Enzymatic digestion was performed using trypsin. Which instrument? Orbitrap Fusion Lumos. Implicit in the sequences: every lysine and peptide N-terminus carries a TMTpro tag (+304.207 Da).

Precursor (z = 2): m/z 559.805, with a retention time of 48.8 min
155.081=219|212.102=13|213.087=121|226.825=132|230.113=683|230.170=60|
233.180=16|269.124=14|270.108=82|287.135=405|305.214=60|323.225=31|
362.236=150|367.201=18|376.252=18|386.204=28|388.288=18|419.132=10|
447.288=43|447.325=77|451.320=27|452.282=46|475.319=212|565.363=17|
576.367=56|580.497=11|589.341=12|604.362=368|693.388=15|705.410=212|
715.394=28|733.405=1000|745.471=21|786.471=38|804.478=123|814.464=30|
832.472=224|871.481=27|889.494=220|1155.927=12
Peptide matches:
#1 GIEEVGPN, 99%
PTMs: only the fixed ones; Molecular formula: C42[13C]7H80N10[15N]2O17; Precursor neutral mass: 1117.595 Da; Residues whose order the peaks leave open: P7-N8
Ion assignments: 230.113 y2; 287.135 y3; 386.204 y4; 362.236 b1; 475.319 b2; 604.362 b3; 733.405 b4; 832.472 b5; 889.494 b6; 212.102 y2-H2O; 213.087 y2-NH3; 269.124 y3-H2O; 270.108 y3-NH3; 715.394 b4-H2O; 814.464 b5-H2O; 871.481 b6-H2O; 447.325 a2; 576.367 a3; 705.410 a4; 804.478 a5; 155.081 int. GP; 305.214 intact tag